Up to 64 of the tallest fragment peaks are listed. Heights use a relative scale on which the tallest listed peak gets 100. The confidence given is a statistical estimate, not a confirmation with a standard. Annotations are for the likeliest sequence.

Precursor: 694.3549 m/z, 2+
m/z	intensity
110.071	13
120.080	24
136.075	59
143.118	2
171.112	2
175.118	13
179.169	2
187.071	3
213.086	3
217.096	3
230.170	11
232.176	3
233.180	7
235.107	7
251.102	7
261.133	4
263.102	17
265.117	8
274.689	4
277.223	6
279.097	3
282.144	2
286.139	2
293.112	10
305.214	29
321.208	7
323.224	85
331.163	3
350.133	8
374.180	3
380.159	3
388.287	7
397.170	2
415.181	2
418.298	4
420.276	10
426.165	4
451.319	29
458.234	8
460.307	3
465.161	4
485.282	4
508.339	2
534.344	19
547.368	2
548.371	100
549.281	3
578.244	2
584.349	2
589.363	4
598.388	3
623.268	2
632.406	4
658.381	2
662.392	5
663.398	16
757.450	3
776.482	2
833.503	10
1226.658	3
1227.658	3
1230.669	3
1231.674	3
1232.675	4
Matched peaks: 451.319 -> y1 +K(+304.21); 548.371 -> y2 +P; 663.398 -> y3 +D; 776.482 -> y4 +L; 833.503 -> y5 +G; 263.102 -> b2 +FD; 426.165 -> b3 +Y; 235.107 -> a2; 143.118 -> internal GL-CO; 171.112 -> internal GL; 187.071 -> internal EG; 213.086 -> internal DP; 251.102 -> internal DY-CO; 265.117 -> internal YE-CO; 279.097 -> internal DY; 286.139 -> internal GLD; 293.112 -> internal YE; 350.133 -> internal YEG; 415.181 -> internal EGLD; 465.161 -> internal DYEG; 120.080 -> F immonium; 136.075 -> Y immonium; 305.214 -> cleaved tag
Proposed peptides:
- FDYEGLDPK(+304.21) [0.99]
Modifications: a TMTpro tag on K9; Elemental formula: C58[13C]7H95N11[15N]2O20; Calculated monoisotopic mass: 1386.6992 Da; Error: -2.8 ppm; Share of listed intensity explained: 56%; Cleavages seen: 7 of 8; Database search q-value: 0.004; Taxon: Homo sapiens

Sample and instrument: Organism(s): Homo sapiens. Digestion: trypsin. Precursors were fragmented using HCD; instrument: Orbitrap Exploris 480.